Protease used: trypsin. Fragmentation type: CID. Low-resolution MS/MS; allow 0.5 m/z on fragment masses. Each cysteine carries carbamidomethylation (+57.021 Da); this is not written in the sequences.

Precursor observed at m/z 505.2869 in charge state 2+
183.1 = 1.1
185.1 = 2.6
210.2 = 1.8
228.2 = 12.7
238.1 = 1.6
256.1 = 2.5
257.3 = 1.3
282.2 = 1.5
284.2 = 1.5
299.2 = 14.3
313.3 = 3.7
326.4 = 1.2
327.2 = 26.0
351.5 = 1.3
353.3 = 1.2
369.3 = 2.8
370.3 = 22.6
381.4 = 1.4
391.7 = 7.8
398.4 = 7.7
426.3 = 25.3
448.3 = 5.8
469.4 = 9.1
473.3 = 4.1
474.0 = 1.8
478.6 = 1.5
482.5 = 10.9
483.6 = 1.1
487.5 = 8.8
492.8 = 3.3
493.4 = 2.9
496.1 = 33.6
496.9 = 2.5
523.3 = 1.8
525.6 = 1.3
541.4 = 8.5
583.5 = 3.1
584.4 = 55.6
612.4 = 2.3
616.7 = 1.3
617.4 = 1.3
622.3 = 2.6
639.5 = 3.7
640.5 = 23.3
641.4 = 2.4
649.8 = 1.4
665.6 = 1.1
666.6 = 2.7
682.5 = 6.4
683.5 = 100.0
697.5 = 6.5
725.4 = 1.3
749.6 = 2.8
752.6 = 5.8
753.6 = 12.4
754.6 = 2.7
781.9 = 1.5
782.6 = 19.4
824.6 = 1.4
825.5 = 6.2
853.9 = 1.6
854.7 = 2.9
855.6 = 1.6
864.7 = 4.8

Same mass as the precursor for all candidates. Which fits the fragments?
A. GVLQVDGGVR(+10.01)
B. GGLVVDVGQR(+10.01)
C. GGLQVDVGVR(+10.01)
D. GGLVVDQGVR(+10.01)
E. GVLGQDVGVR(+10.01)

GGLVVDVGQR(+10.01) (B). Matched b and y ion counts: 9 for A, 16 for B, 8 for C, 13 for D and 7 for E.

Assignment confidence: 99%
Labelled peaks:
* 683.5 = y6+
* 584.4 = y5+
* 496.1 = precursor-H2O++
* 327.2 = b4+
* 426.3 = b5+
* 640.5 = b7+
* 370.3 = y3+
* 782.6 = y7+
* 299.2 = a4+
* 228.2 = b3+
* 469.4 = y4+
* 541.4 = b6+
* 398.4 = a5+
* 697.5 = b8+
* 825.5 = b9+
* 448.3 = y8++
* 313.3 = y2+
* 185.1 = y1+
* 641.4 = b7+ 13C
* 612.4 = a7+